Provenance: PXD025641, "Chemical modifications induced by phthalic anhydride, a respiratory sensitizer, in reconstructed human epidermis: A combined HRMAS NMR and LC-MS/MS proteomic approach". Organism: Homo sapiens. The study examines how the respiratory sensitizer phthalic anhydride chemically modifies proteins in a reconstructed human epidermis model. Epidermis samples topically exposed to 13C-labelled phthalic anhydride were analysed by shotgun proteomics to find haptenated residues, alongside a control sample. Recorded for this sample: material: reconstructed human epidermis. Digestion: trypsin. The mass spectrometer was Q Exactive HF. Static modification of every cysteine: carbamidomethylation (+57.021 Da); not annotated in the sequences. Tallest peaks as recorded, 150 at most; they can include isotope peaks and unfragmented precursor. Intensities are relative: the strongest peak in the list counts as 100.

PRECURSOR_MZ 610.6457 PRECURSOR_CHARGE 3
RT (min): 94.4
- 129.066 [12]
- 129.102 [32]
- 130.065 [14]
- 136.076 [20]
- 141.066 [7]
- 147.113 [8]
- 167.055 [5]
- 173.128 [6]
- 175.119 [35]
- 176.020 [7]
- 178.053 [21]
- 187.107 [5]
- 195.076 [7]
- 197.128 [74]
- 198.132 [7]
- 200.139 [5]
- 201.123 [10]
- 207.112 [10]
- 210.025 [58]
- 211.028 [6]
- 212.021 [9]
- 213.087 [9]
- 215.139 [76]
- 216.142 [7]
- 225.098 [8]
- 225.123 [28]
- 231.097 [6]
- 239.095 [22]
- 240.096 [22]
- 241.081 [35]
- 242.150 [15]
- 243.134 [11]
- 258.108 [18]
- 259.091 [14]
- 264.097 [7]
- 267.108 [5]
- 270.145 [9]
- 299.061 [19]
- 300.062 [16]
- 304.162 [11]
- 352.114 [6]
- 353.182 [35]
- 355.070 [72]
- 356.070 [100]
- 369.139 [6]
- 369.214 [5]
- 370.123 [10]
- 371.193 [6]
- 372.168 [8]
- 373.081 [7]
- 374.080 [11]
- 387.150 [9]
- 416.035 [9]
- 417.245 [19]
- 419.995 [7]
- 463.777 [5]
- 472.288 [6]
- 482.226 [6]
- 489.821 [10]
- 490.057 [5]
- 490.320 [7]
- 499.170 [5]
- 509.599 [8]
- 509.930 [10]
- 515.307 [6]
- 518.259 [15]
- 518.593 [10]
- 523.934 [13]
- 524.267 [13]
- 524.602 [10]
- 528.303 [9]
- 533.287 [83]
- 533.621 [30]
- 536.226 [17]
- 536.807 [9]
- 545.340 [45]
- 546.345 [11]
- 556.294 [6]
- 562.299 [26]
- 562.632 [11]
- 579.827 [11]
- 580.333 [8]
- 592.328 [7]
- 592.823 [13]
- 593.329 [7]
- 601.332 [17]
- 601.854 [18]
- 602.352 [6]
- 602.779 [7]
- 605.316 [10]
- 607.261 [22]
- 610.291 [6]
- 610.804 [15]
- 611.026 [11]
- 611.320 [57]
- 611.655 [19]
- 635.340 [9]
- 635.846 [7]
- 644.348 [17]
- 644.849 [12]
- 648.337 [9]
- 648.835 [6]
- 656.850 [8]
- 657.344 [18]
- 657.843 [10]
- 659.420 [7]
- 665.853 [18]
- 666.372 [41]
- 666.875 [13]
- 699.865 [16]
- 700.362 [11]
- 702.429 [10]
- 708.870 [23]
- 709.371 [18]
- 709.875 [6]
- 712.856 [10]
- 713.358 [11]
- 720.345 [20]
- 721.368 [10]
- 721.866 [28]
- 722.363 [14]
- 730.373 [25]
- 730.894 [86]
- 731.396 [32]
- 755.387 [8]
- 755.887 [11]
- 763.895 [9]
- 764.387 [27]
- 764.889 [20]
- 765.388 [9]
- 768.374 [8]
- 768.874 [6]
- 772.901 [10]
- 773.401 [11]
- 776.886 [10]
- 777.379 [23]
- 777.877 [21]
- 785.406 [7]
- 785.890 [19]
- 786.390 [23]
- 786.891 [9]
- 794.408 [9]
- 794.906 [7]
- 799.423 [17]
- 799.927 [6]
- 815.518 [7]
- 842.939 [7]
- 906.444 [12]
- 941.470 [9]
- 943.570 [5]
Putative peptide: ELQEEEEQLR(cit)KLER
Confidence: 0.85
Next best: something else, 0.15
Molecular formula: C76H128N22O30
Precursor error: -0.8 ppm
Share of listed intensity explained: 25%
Backbone bonds with an ion: 12 of 13
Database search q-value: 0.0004
Source protein: Trichohyalin (TCHH, Q07283)
Protein positions: 270-283
Organism: Homo sapiens
Neutral mass: 1828.915 Da
Order taken from the database: E1-L2
Marked peaks:
- y1, 175.12
- a2, 215.14
- a2 M+1, 216.14
- b2-H2O, 225.12
- b2, 243.13
- y2, 304.16
- b3-H2O, 353.18
- QEE-H2O internal, 369.14
- b3, 371.19
- QEE internal, 387.15
- y3, 417.25
- y7-NH3²⁺, 463.78
- y7²⁺, 472.29
- b4-H2O, 482.23
- y8²⁺, 536.81
- y4, 545.34
- y4 M+1, 546.35
- y9-H2O²⁺, 592.33
- y9-NH3²⁺, 592.82
- y9-NH3²⁺ M+1, 593.33
- y9²⁺, 601.33
- y10-H2O²⁺, 656.85
- y10-NH3²⁺, 657.34
- y10-NH3²⁺ M+1, 657.84
- y10²⁺, 665.85
- y5, 702.43
- y11-H2O²⁺, 721.37
- y11-NH3²⁺, 721.87
- y11-NH3²⁺ M+1, 722.36
- y11²⁺, 730.37
- b12²⁺, 763.90
- y12-H2O²⁺, 785.41
- y12-NH3²⁺, 785.89
- y12-NH3²⁺ M+1, 786.39
- y12-NH3²⁺ M+2, 786.89
- y12²⁺, 794.41
- y12²⁺ M+1, 794.91
- y6, 815.52
- y7, 943.57